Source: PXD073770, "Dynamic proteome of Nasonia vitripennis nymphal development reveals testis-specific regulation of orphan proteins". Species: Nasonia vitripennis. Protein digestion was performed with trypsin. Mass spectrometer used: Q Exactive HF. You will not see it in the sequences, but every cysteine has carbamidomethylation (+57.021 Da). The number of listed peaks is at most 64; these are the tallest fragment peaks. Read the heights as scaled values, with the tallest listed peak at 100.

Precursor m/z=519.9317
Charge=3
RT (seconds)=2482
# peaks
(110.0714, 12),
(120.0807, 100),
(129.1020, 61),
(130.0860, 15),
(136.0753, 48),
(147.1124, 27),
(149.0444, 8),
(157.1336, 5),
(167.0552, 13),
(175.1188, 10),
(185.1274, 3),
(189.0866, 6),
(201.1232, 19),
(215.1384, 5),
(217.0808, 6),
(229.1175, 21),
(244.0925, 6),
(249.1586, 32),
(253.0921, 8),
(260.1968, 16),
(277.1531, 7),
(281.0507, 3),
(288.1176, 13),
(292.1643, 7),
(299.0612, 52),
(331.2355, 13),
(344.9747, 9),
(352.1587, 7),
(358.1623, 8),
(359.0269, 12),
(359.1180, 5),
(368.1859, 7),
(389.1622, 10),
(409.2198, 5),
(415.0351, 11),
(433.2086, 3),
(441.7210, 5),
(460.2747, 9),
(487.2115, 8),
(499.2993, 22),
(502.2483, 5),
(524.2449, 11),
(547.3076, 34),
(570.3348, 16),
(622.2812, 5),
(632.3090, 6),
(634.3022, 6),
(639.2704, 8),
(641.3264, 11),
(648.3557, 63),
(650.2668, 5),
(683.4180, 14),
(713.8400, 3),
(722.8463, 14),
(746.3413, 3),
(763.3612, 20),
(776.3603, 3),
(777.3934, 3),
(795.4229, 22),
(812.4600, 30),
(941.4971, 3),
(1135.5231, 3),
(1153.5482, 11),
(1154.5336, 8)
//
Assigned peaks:
- y1+, 147.11
- y2+, 260.20
- y3+, 331.24
- y4+, 460.27
- y5+, 547.31
- y6+, 648.36
- y7+, 795.42
- y10+, 1153.55
- y11++, 641.33
- y12++, 722.85
- b2+, 277.15
- b6+, 763.36
- y1-H2O+, 129.10
- y1-NH3+, 130.09
- y10-H2O+, 1135.52
- y11-H2O++, 632.31
- y12-H2O++, 713.84
- b6-NH3+, 746.34
- a2+, 249.16
- internal-AL-CO, 157.13
- internal-AL, 185.13
- internal-TS, 189.09
- internal-SE, 217.08
- internal-NE, 244.09
- internal-SEA, 288.12
- internal-YK, 292.16
- internal-DNE, 359.12
- internal-KDNE, 487.21
- immonium F, 120.08
- immonium Y, 136.08
Suggested sequence: LYKDNEFTSEALK [near certain]
Chemical formula: C70H108N16O24
Monoisotopic mass: 1556.7722 Da
Precursor error: +0.7 ppm
Matched intensity: 61%
Bonds covered: 10 of 12
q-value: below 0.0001
Measured neutral mass: 1556.773 Da
Order not fixed by the main ion series: D4-E6